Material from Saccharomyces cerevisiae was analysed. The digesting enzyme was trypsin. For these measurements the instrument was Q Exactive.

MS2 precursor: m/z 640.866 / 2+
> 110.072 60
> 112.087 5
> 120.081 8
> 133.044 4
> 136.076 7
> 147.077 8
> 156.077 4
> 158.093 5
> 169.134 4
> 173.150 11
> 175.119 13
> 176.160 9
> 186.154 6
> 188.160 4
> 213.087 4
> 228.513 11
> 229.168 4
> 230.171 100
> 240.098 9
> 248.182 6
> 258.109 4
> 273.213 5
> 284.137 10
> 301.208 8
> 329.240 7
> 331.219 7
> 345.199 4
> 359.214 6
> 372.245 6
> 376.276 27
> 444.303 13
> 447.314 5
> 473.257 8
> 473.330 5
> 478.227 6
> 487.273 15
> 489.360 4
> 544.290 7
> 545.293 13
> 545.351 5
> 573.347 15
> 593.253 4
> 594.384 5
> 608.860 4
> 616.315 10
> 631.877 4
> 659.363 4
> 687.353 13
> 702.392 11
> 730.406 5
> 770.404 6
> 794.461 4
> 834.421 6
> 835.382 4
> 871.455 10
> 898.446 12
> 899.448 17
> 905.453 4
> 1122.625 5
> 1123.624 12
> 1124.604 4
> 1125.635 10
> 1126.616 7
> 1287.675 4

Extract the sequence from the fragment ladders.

Precursor m/z 640.866, charge 2+, neutral mass 1279.717 Da.

y ions in order from the C-terminus, measured from water plus a proton (19.018):
y1 376.276: +357.258 = K(+229.16)
y2 447.314: +71.038 = A
y3 594.384: +147.070 = F
y5 794.461: +200.077 = possibly A + E (order not shown)
Step from the last y ion to MH+: 486.26 = possibly A + W, or C(+57.02) + P, or E + Q, after taking off the terminal +229.16 (order not shown)

Starting from a proton (1.007), the b series reads from the N-terminus:
b1 301.208: +300.201 = A with the terminal +229.16
b2 372.245: +71.037 = A
b3 487.273: +115.028 = D
b4 616.315: +129.042 = E
b5 687.353: +71.038 = A
b6 834.421: +147.068 = F
b7 905.453: +71.032 = A
Last b ion to whole peptide (MH+, less water): 357.26 = K(+229.16)

The sequence assigned to this spectrum is [TMT6plex]-AADEAFAK[TMT6plex], and its computed mass is 1279.718 Da.

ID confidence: confident, 99%
Labelled peaks: [(230.171, "cleaved tag"), (376.276, "y1"), (487.273, "b3"), (687.353, "b5"), (616.315, "b4"), (301.208, "b1"), (120.081, "imm. F"), (372.245, "b2"), (834.421, "b6"), (594.384, "y3"), (447.314, "y2"), (273.213, "a1"), (905.453, "b7"), (794.461, "y5")]